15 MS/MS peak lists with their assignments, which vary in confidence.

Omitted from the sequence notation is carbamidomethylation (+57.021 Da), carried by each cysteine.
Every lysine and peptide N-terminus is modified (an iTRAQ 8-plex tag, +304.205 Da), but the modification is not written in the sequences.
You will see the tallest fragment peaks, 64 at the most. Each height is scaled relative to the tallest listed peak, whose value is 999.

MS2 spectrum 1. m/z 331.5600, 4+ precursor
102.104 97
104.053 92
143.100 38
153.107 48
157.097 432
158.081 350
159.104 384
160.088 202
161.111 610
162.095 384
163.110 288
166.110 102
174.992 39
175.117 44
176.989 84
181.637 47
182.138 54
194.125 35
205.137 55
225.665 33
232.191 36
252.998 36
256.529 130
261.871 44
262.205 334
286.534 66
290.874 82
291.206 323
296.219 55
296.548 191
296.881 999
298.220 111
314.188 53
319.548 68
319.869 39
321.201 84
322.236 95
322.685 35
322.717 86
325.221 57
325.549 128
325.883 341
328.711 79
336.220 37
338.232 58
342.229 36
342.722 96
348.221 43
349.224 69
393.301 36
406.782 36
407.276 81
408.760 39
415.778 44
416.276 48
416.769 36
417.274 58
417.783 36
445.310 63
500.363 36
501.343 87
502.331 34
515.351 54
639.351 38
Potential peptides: no peptide assigned
Measured neutral mass: 1322.211 Da

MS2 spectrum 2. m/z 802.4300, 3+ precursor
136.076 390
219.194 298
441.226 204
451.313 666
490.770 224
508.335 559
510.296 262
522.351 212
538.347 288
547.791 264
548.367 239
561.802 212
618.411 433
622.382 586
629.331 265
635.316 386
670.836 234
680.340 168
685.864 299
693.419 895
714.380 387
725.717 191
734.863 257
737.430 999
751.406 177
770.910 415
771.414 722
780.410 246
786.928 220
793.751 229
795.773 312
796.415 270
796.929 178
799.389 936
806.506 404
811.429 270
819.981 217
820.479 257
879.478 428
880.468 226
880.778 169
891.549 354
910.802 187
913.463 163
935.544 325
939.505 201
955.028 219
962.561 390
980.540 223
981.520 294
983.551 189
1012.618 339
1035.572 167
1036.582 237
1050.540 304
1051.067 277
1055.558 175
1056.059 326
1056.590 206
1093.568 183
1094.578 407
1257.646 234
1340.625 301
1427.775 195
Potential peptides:
* VGGGSFGDIYLGVGANGEK	fair, 75%
Measured neutral mass: 2404.268 Da
Labelled peaks: 136.076 imm Y, 451.313 y1, 879.478 y6, 1035.572 y8, 1094.578 b9, 1257.646 b10, 1427.775 b12

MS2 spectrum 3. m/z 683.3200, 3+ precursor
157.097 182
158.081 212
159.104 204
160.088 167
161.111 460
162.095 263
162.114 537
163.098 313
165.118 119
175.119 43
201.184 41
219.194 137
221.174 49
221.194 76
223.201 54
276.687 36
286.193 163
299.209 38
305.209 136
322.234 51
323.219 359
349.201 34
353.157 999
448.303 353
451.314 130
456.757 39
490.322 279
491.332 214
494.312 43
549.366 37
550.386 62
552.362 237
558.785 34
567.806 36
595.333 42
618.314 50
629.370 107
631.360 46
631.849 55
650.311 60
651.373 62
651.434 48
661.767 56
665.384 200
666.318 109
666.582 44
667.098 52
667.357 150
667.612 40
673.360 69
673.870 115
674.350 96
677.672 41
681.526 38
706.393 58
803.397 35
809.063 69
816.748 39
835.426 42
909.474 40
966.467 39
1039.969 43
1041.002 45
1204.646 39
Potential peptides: not identified
Measured neutral mass: 2046.938 Da

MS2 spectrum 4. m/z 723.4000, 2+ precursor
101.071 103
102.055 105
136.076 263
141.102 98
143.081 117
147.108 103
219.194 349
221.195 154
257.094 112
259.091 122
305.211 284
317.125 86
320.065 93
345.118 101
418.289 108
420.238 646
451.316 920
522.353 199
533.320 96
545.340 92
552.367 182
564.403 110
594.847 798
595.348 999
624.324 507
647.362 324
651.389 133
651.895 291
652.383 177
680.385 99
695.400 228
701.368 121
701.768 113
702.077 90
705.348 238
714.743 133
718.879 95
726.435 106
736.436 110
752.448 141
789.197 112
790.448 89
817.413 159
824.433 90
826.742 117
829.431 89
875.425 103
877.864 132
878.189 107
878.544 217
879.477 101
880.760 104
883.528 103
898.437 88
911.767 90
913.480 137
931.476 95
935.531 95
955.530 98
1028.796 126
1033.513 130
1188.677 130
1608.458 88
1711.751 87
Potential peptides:
* DLFDEAK	good, 85%
Chemical formula: C51[13C]14H104N14[15N]2O20; Intensity explained: 24%; Backbone bonds with an ion: 6 of 6; Measured neutral mass: 1444.785 Da
Labelled peaks: 102.055 imm E, 305.211 cleaved tag, 420.238 b1, 451.316 y1, 522.353 y2, 533.320 b2, 651.389 y3, 652.383 a3, 680.385 b3, 913.480 y5

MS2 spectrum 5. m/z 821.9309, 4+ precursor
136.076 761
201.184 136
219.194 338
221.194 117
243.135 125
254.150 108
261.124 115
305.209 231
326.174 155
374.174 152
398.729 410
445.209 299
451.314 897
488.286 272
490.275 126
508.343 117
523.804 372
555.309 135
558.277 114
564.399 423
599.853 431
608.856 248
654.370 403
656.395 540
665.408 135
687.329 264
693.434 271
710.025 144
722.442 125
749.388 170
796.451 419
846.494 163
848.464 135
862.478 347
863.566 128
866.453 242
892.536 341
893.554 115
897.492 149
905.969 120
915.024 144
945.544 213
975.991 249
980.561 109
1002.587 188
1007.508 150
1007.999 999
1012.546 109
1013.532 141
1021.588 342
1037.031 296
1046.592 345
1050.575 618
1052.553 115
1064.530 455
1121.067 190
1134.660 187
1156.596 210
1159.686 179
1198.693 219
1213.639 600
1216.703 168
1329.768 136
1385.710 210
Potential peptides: not identified
Measured neutral mass: 3283.694 Da

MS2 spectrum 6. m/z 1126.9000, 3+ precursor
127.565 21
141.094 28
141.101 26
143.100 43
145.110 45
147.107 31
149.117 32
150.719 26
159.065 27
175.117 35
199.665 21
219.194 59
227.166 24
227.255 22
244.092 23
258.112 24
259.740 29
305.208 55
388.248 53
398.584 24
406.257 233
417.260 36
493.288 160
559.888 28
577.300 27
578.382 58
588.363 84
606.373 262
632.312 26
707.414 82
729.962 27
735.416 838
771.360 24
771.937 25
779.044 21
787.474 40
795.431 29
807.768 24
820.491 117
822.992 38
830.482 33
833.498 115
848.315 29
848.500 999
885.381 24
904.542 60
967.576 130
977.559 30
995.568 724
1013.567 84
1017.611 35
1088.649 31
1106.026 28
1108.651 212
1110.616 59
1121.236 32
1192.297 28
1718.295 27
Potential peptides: not identified
Measured neutral mass: 3377.678 Da

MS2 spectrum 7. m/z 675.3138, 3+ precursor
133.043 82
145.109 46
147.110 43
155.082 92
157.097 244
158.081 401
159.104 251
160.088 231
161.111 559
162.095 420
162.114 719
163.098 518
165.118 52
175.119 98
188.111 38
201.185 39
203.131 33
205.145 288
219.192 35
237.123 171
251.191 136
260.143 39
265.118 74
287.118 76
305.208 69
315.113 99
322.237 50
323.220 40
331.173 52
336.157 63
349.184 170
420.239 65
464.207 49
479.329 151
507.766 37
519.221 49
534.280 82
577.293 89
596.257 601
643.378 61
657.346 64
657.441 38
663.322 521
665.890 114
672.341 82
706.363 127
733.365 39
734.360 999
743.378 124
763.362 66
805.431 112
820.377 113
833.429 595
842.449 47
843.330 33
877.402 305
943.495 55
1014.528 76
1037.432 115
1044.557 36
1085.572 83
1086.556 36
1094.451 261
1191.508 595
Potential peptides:
* DGGEAVPGCGGGELDSSR	firm, 99%
Chemical formula: C73[13C]7H130N25[15N]O33S; Intensity explained: 48%; Backbone bonds with an ion: 14 of 17; Measured neutral mass: 2022.920 Da
Labelled peaks: 133.043 imm C(cam), 155.082 PG internal, 175.119 y1, 315.113 PGC internal, 331.173 y3-H2O, 349.184 y3, 420.239 b1, 464.207 y4, 519.221 y10++, 534.280 b3, 577.293 y5, 596.257 y12++, 663.322 b4, 706.363 a5, 734.360 b5, 763.362 y7, 805.431 a6, 820.377 y8, 833.429 b6, 877.402 y9, 1037.432 y10, 1094.451 y11, 1191.508 y12

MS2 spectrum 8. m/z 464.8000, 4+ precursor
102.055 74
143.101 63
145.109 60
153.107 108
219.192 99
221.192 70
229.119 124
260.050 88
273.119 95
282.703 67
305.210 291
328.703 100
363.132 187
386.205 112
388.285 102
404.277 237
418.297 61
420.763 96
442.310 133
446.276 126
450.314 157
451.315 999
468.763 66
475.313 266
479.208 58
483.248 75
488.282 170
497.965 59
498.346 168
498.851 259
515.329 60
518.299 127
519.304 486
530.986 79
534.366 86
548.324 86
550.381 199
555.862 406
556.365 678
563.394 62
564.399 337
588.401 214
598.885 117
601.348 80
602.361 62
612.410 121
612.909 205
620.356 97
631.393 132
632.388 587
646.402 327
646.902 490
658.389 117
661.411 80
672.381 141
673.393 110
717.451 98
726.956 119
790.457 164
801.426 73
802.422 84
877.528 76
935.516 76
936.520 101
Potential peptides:
* VDLLDKLK	good, 90%
Chemical formula: C64[13C]21H150N19[15N]3O22; Intensity explained: 46%; Backbone bonds with an ion: 7 of 7; Measured neutral mass: 1855.171 Da
Labelled peaks: 229.119 DL internal, 282.703 y2++, 305.210 cleaved tag, 404.277 b1, 451.315 y1, 498.851 y3++, 519.304 b2, 556.365 y4++, 564.399 y2, 612.909 y5++, 632.388 b3, 646.902 b6++, 661.411 LDK internal, 726.956 y7++

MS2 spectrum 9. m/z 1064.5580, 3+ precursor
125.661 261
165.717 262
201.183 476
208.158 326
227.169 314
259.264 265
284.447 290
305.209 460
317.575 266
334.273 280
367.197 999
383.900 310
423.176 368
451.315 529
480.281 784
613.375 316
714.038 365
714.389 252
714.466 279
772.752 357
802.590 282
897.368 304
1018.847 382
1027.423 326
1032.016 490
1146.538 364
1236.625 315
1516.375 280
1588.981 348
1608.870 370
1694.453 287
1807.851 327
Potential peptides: no confident match
Measured neutral mass: 3190.652 Da

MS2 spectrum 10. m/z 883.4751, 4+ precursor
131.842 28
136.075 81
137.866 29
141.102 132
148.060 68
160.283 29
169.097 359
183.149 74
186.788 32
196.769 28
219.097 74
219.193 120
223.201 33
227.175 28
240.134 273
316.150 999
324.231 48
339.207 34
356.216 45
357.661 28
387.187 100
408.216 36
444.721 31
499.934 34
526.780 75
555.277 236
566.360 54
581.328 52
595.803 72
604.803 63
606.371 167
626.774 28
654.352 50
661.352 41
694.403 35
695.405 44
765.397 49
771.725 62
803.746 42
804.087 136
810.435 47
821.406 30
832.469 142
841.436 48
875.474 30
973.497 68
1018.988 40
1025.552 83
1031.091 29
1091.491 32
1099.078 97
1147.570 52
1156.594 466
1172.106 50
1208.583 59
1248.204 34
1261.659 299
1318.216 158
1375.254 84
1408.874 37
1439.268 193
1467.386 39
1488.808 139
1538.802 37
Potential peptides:
* TSLPEYGSSIYDKFDPIILEVPAAPAE	firm, 99%
Chemical formula: C149[13C]14H252N34[15N]2O50; Intensity explained: 68%; Backbone bonds with an ion: 13 of 26; Measured neutral mass: 3529.871 Da
Labelled peaks: 136.075 imm Y, 141.102 PA-CO internal, 148.060 y1, 169.097 PA internal, 219.097 y2, 227.175 II internal, 240.134 PAA internal, 316.150 y3, 356.216 ILE internal, 387.187 y4, 555.277 y6, 606.371 b3, 654.352 y7, 695.405 DKF internal, 832.469 b5, 1025.552 b13++, 1099.078 b14++, 1156.594 b15++, 1261.659 b17++, 1318.216 b18++, 1439.268 b20++, 1488.808 b21++

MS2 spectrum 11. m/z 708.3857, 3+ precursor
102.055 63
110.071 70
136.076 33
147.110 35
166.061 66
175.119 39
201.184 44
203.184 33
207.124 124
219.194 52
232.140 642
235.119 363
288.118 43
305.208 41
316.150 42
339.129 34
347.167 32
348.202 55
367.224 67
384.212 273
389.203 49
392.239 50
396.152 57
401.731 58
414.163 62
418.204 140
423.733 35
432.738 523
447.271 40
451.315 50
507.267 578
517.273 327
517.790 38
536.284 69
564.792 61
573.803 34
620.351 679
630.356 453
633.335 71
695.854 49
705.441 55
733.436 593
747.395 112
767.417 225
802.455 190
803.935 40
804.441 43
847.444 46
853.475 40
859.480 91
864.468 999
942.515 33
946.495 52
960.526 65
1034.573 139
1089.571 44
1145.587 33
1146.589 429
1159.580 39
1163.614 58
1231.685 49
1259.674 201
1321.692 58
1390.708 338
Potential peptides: unassigned
Measured neutral mass: 2122.135 Da

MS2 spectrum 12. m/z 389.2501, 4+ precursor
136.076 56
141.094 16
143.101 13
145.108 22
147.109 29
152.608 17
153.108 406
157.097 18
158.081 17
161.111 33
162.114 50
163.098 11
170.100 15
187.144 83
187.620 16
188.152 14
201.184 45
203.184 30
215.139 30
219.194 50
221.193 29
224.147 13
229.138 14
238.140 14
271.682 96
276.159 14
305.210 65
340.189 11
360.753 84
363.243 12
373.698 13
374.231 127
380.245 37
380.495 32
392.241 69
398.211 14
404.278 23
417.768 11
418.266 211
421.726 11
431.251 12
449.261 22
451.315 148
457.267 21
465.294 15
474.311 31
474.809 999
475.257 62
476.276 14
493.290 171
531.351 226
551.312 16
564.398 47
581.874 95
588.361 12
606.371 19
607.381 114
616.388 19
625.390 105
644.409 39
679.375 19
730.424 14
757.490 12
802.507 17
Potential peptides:
* STILDRLK	firm, 98%
Chemical formula: C55[13C]14H124N18[15N]2O19; Intensity explained: 55%; Backbone bonds with an ion: 7 of 7; Measured neutral mass: 1552.971 Da
Labelled peaks: 187.144 TI-CO internal, 215.139 TI internal, 305.210 cleaved tag, 360.753 y3++, 392.241 b1, 418.266 y4++, 451.315 y1, 465.294 a2, 474.809 y5++, 493.290 b2, 531.351 y6++, 564.398 y2, 581.874 y7++, 588.361 b3-H2O, 606.371 b3

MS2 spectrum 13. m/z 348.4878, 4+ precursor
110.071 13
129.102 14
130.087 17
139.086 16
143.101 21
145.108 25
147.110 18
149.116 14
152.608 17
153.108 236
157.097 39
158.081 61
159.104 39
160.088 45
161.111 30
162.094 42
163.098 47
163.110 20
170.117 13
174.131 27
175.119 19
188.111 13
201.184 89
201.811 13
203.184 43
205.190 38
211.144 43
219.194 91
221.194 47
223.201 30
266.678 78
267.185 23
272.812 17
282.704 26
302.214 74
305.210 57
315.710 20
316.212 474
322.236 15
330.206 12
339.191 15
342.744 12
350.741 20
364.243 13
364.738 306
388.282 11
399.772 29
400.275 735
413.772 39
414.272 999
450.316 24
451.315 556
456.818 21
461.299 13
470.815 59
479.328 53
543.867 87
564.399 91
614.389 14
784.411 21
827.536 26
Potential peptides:
* ARVPVIK	good, 85%
Chemical formula: C50[13C]14H115N17[15N]2O14; Intensity explained: 52%; Backbone bonds with an ion: 5 of 6; Measured neutral mass: 1389.922 Da
Labelled peaks: 266.678 b2++, 282.704 y2++, 305.210 cleaved tag, 316.212 b3++, 364.738 b4++, 414.272 b5++, 451.315 y1, 470.815 b6++, 564.399 y2, 614.389 b3-NH3, 827.536 b5

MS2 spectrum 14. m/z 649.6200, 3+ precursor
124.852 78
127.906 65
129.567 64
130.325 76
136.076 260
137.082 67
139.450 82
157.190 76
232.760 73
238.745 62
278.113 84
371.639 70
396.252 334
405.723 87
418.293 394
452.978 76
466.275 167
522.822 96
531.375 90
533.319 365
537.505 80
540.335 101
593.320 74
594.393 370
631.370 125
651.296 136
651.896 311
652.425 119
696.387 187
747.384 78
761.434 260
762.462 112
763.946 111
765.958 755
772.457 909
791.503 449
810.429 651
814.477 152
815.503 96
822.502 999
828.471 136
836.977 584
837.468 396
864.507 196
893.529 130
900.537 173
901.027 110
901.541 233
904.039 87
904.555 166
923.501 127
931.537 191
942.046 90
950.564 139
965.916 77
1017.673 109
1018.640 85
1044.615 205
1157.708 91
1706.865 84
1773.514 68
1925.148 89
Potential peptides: no peptide assigned
Measured neutral mass: 1945.838 Da

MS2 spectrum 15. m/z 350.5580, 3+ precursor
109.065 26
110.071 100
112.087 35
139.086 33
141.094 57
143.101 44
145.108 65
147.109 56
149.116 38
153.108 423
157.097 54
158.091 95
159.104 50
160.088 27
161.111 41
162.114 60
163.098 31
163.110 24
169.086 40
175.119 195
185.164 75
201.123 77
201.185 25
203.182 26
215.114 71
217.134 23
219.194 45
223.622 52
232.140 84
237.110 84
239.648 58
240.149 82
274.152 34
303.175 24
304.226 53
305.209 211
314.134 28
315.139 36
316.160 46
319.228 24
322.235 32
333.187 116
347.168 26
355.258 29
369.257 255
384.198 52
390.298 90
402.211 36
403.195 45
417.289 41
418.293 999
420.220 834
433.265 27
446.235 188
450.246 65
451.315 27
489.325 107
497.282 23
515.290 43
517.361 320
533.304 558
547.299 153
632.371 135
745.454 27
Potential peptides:
* LVISTGR	firm, 98%
Chemical formula: C39[13C]7H84N13[15N]O13; Intensity explained: 55%; Backbone bonds with an ion: 6 of 6; Measured neutral mass: 1048.652 Da
Labelled peaks: 112.087 imm R-NH3, 158.091 y1-NH3, 175.119 y1, 201.123 IS internal, 215.114 y2-NH3, 232.140 y2, 316.160 y3-NH3, 333.187 y3, 390.298 a1, 402.211 y4-H2O, 403.195 y4-NH3, 418.293 b1, 420.220 y4, 515.290 y5-H2O, 517.361 b2, 533.304 y5, 632.371 y6

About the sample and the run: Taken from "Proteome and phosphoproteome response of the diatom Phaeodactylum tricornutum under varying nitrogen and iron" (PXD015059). Source organism: Phaeodactylum tricornutum. The sample was digested using trypsin. Instrument: LTQ Orbitrap Velos.